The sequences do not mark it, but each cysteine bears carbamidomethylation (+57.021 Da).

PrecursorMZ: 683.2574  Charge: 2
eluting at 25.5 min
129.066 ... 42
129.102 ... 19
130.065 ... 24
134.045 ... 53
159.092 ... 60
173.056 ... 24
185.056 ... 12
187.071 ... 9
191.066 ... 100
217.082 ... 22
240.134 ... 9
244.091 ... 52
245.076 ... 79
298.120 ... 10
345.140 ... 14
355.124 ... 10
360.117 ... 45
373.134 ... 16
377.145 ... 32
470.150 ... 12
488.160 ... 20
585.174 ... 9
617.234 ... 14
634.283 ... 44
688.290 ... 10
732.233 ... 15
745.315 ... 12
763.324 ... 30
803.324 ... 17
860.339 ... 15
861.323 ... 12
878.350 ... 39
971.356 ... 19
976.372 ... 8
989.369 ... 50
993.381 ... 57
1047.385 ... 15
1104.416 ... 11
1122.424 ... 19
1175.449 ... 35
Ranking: {"GADEDDEKEWGD": "99%"}
Modifications: none
Chemical formula: C55H76N14O27
Calculated mass: 1364.5004 Da
Matched intensity: 82%
Bonds covered: 9 of 11
Measured neutral mass: 1364.500 Da
Order not shown by the fragments: G1-A2, K8-E9
Interpreted peaks:
134.045,y1 +D
191.066,y2 +G
377.145,y3 +W
634.283,y5 +KE
763.324,y6 +E
878.350,y7 +D
993.381,y8 +D
1122.424,y9 +E
129.066,b2 +GA
244.091,b3 +D
373.134,b4 +E
488.160,b5 +D
732.233,b7 +DE
989.369,b9 +KE
1175.449,b10 +W
173.056,y2-H2O
745.315,y6-H2O
861.323,y7-NH3
1104.416,y9-H2O
355.124,b4-H2O
470.150,b5-H2O
585.174,b6-H2O
971.356,b9-H2O
345.140,a4
187.071,internal AD
217.082,internal DE-CO
245.076,internal DE
159.092,immonium W

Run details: Derived from Homo sapiens. Frag. method: HCD.